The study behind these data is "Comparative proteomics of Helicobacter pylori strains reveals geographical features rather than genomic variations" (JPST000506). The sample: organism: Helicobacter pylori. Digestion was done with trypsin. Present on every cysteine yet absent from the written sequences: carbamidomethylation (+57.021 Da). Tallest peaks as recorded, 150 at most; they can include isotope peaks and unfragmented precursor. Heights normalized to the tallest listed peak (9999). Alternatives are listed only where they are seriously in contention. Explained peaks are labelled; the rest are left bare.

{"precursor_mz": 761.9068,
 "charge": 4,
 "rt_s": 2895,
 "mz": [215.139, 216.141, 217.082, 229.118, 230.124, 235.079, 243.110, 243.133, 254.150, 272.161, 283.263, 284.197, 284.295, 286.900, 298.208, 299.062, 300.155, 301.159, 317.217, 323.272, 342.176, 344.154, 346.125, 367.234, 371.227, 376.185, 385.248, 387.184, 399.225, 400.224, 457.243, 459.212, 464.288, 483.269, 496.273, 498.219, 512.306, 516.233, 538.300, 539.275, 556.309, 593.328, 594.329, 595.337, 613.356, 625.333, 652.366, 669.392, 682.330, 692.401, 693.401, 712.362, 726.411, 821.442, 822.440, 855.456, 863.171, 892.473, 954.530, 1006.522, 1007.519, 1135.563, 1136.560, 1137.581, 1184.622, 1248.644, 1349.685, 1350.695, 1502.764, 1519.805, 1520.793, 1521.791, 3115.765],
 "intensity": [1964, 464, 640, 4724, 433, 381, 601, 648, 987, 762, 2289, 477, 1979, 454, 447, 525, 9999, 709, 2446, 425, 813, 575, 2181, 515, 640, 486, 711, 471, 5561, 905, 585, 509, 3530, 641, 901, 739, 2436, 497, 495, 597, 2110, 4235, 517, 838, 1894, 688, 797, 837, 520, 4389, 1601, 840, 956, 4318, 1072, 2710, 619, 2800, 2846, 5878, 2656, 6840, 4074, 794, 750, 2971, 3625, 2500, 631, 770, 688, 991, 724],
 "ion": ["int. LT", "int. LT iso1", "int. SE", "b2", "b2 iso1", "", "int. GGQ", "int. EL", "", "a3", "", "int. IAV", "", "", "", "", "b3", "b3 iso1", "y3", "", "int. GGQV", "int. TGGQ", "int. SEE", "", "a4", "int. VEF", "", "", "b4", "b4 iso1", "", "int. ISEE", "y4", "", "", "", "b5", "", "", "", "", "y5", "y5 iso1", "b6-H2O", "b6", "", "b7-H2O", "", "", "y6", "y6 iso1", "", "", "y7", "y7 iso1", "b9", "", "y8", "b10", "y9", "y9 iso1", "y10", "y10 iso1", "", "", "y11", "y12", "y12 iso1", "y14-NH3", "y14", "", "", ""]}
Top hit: DIAVLTGGQVISEELGLTLENAEVEFLGK
Chance of being right: 99%
Elemental formula: C135H222N32O47
Calculated mass: 3043.5965 Da
Precursor mass error: +0.5 ppm
Bonds covered: 18 of 28
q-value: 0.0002
From protein: Chaperonin GroEL (groEL, A0A6F8EHP7)
Location: 290-318
Order taken from the database: D1-I2, G7-Q9, I11-L15, G16-L17, L27-K29